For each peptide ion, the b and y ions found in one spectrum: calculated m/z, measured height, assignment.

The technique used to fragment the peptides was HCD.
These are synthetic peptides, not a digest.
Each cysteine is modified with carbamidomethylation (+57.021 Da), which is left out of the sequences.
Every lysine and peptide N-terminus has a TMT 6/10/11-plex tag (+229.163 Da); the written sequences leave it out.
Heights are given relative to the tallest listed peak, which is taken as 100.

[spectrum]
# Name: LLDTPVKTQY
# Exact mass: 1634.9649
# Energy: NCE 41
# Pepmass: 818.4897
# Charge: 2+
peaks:
    343.254=50 b1+
    456.338=20 b2+
    571.365=100 b3+
    613.400=10 b7++
    663.924=4 b8++
    672.413=27 b4+
    727.953=4 b9++
    768.445=22 y4+
    769.466=9 b5+
    867.514=5 y5+
    868.534=11 b6+
    964.567=26 y6+
    1065.614=14 y7+
    1180.641=4 y8+
    1293.725=5 y9+

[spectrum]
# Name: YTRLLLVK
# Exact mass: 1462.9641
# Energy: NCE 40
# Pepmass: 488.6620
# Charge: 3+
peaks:
    325.695=39 b3++
    376.276=100 y1+
    382.237=7 b4++
    393.234=23 b1+
    438.779=15 b5++
    475.344=91 y2+
    485.852=6 y6++
    494.281=17 b2+
    495.321=13 b6++
    536.376=7 y7++
    544.855=9 b7++
    588.428=62 y3+
    650.382=4 b3+
    701.512=24 y4+
    763.466=2 b4+
    814.596=12 y5+
    876.550=6 b5+
    989.635=7 b6+
    1088.703=5 b7+

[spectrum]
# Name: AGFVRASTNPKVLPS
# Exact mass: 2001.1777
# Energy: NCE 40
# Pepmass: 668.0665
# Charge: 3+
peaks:
    106.050=2 y1+
    120.081=8 immonium F
    203.103=100 y2+
    301.207=21 b1+
    316.187=13 y3+
    358.229=11 b2+
    380.737=25 b5++
    459.772=2 b7++
    505.297=42 b3+
    510.295=6 b8++
    567.317=28 b9++
    604.366=23 b4+
    615.843=8 b10++
    760.467=6 b5+
    794.472=21 b11++
    822.985=30 y13++
    844.006=11 b12++
    851.496=6 y14++
    869.566=11 y6+
    900.548=8 b13++
    1019.584=4 b8+
    1133.626=9 b9+
    1230.679=4 b10+

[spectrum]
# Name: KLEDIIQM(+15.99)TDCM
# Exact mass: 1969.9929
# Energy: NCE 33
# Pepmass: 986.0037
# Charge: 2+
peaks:
    150.058=1 y1+
    310.089=44 y2+
    425.116=7 y3+
    526.164=6 y4+
    585.879=59 b6++
    587.428=18 b1+
    649.908=100 b7++
    673.199=7 y5+
    723.426=26 b8++
    773.949=9 b9++
    801.258=4 y6+
    829.555=12 b3+
    831.463=33 b10++
    911.478=12 b11++
    944.582=74 b4+
    1057.666=41 b5+
    1170.750=45 b6+
    1298.808=28 b7+
    1445.844=2 b8+

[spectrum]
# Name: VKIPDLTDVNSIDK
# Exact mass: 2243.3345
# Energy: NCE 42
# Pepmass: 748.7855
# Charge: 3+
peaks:
    329.239=23 b1+
    343.752=48 b2++
    376.276=80 y1+
    400.294=32 b3++
    448.820=1 b4++
    491.303=32 y2+
    506.334=100 b5++
    562.876=8 b6++
    604.387=11 y3+
    613.400=5 b7++
    670.913=42 b8++
    686.497=16 b2+
    691.419=11 y4+
    720.447=3 b9++
    777.469=3 b10++
    799.581=7 b3+
    805.462=11 y5+
    904.530=4 y6+
    1011.660=5 b5+
    1019.557=2 y7+
    1120.605=1 y8+
    1233.689=1 y9+
    1340.819=1 b8+

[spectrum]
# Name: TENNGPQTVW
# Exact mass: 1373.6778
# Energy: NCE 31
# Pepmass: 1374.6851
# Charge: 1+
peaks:
    331.218=17 b1+
    460.260=31 b2+
    574.303=37 b3+
    688.346=82 b4+
    745.368=76 b5+
    970.479=75 b7+
    1071.527=100 b8+
    1170.595=92 b9+

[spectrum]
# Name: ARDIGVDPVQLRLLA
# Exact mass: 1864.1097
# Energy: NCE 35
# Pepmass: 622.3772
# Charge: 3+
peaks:
    203.139=1 y2+
    286.671=10 b3++
    371.724=2 b5++
    421.258=3 b6++
    455.298=2 y8++
    472.324=1 y4+
    478.772=100 b7++
    527.298=4 b8++
    576.832=4 b9++
    585.408=2 y5+
    640.862=4 b10++
    713.467=6 y6+
    742.441=1 b5+
    812.535=2 y7+
    909.588=40 y8+
    956.536=3 b7+
    1024.615=2 y9+

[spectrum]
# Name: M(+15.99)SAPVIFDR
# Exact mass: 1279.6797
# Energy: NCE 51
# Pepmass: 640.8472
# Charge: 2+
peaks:
    175.119=100 y1+
    290.146=8 y2+
    377.206=5 b1+
    437.214=6 y3+
    464.238=6 b2+
    535.275=7 b3+
    550.298=5 y4+
    649.367=3 y5+
    746.420=6 y6+
    817.457=16 y7+
    904.489=5 y8+

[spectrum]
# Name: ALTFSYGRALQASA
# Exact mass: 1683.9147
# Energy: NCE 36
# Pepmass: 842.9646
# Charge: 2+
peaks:
    177.087=7 y2+
    301.207=100 b1+
    414.291=54 b2+
    489.267=4 y5+
    515.339=20 b3+
    563.316=12 b8++
    598.835=9 b9++
    655.377=6 b10++
    662.407=14 b4+
    719.406=16 b11++
    749.440=16 b5+
    754.925=5 b12++
    773.426=8 y8+
    798.441=6 b13++
    912.503=7 b6+
    936.490=6 y9+
    969.524=5 b7+
    1023.522=15 y10+
    1170.590=11 y11+
    1196.662=6 b9+
    1271.638=19 y12+
    1384.722=38 y13+